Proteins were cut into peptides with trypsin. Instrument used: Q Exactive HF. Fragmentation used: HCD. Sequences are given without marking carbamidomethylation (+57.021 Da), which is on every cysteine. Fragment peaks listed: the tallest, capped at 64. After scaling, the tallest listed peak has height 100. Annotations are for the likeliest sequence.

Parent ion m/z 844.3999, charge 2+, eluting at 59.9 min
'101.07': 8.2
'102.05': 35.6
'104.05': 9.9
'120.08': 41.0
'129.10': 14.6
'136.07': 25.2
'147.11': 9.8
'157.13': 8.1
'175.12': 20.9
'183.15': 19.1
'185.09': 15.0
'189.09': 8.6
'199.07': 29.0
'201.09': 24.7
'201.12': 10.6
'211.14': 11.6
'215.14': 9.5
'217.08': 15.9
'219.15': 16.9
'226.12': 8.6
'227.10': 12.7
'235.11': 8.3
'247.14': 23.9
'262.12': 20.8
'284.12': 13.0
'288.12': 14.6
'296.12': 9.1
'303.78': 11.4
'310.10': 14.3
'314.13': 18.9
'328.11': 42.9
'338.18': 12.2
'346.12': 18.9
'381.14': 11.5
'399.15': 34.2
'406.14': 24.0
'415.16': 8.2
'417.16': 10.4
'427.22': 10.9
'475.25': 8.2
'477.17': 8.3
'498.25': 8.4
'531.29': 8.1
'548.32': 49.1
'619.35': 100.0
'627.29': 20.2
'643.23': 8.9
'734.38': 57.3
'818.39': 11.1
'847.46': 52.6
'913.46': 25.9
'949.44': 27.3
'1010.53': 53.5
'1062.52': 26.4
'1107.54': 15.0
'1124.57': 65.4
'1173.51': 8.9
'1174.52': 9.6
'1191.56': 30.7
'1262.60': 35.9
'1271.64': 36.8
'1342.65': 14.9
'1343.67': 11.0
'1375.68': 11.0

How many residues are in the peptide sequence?
The peptide has 14 residues.

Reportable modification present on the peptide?
No, none.

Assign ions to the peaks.
175.12 y1 +R, 338.18 y2 +Y, 548.32 y4 +PI, 619.35 y5 +A, 734.38 y6 +D, 847.46 y7 +L, 1010.53 y8 +Y, 1124.57 y9 +N, 1271.64 y10 +F, 217.08 b2 +ES, 346.12 b3 +E, 417.16 b4 +A, 531.29 y4-NH3, 1107.54 y9-NH3, 199.07 b2-H2O, 328.11 b3-H2O, 399.15 b4-H2O, 102.05 a1, 189.09 a2, 183.15 internal PI-CO, 201.09 internal EA, 211.14 internal PI, 262.12 internal FN, 284.12 internal DAP, 288.12 internal SEA, 120.08 Imm-F, 136.07 Imm-Y

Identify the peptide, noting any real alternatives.
ESEAFNYLDAPIYR 0.99

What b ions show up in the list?
b2, b3 and b4.

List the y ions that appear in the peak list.
y1, y2, y4, y5, y6, y7, y8, y9 and y10.

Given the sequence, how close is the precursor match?
Calculation gives m/z 844.4018, hence an error of -2.2 ppm.